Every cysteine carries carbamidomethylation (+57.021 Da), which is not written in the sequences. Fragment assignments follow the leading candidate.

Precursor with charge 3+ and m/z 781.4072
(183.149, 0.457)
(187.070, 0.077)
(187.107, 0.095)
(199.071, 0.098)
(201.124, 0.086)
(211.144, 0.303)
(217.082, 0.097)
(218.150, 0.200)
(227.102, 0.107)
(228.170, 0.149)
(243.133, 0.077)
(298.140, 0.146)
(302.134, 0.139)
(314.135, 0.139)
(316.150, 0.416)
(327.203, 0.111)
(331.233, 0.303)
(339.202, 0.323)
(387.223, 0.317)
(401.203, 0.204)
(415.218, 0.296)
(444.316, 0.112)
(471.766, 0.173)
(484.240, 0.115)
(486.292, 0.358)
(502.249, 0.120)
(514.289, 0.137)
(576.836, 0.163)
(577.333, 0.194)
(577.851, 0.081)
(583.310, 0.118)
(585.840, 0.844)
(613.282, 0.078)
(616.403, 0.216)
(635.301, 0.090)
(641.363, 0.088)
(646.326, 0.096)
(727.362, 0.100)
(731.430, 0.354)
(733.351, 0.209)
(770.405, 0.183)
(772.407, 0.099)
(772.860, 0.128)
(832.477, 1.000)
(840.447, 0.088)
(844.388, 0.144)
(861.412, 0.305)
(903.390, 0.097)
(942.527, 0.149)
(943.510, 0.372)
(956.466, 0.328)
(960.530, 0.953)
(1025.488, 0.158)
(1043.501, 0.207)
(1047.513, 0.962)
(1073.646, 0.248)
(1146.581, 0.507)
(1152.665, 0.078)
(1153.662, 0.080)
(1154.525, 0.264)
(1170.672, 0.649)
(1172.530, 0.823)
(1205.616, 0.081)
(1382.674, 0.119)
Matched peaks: 218.150 is y2 +AK | 331.233 is y3 +L | 444.316 is y4 +I | 616.403 is y6 +TA | 731.430 is y7 +D | 832.477 is y8 +T | 960.530 is y9 +Q | 1170.672 is y11 +PL | 585.840 is y11++ | 228.170 is b2 +VK | 641.363 is b6 | 770.405 is b7 +E | 956.466 is b9 +GE | 1043.501 is b10 +S | 635.301 is b12++ +EP | 1382.674 is b13 +L | 201.124 is y2-NH3 | 942.527 is y9-H2O | 943.510 is y9-NH3 | 471.766 is y9-H2O++ | 1152.665 is y11-H2O | 576.836 is y11-H2O++ | 211.144 is b2-NH3 | 1025.488 is b10-H2O | 1154.525 is b11-H2O | 187.070 is int(EG) | 199.071 is int(ES-H2O) | 217.082 is int(ES) | 227.102 is int(EP) | 314.135 is int(SEP) | 339.202 is int(PLQ) | 401.203 is int(DTAI) | 577.333 is y11-H2O++ M+1 | 1153.662 is y11-H2O M+1
Candidate sequences: {"VKAVNEEGESEPLQTDTAILAK": "near certain, 99%"}
Modified residues: none | Formula: C100H168N26O38 | Precursor mass error: -0.6 ppm | Intensity explained: 56% | Bond coverage: 14 of 21 | Neutral mass: 2341.200 Da
Looks chimeric with: LSDVVSVQSCPEIK (2+), giving 316.150 is b3 | 415.218 is b4 | 486.292 is y4 | 514.289 is b5 | 646.326 is y5 | 733.351 is y6 | 861.412 is y7 | 1047.513 is y9 | 1146.581 is y10

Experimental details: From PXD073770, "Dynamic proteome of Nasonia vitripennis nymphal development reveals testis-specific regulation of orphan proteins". In terms of species, the sample is from Nasonia vitripennis. Peptides were generated by digestion with trypsin. Which instrument? Q Exactive HF.